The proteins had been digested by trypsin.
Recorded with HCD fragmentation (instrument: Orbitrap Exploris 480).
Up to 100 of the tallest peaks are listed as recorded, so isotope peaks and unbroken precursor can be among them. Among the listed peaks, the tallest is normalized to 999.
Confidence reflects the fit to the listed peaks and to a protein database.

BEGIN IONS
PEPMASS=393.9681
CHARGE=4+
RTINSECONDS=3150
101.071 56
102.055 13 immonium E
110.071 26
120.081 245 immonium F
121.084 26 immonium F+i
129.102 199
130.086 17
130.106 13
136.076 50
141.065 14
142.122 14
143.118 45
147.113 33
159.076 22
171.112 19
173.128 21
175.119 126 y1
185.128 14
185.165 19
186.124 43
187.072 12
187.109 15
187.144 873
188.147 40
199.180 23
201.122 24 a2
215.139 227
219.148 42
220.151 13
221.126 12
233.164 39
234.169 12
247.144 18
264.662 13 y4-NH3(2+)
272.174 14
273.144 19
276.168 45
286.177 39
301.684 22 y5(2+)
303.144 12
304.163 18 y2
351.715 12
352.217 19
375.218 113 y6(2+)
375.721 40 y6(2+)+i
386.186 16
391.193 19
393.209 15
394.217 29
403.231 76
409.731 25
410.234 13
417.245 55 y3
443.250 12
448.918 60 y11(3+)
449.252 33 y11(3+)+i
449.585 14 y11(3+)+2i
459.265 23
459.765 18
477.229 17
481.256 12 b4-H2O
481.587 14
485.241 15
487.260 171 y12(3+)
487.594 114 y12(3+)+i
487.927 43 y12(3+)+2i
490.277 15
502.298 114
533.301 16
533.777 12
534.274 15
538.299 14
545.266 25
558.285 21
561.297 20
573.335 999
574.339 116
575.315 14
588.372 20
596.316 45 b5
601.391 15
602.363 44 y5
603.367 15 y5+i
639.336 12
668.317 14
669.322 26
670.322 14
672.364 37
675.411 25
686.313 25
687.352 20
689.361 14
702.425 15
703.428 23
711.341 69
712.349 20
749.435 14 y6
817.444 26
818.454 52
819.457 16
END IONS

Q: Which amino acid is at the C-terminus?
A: Arginine, i.e. R.

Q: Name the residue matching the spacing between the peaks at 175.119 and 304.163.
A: They sit 129.044 apart, and that matches glutamate (E) (residue mass 129.043).

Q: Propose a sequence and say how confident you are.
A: {"IDNRPIDFGKIER": "99%"}

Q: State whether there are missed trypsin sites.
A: Yes, 1: after K10.

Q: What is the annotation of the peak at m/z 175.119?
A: At m/z 175.119 the ion is y1, which denotes the last residue (R), charge 1+.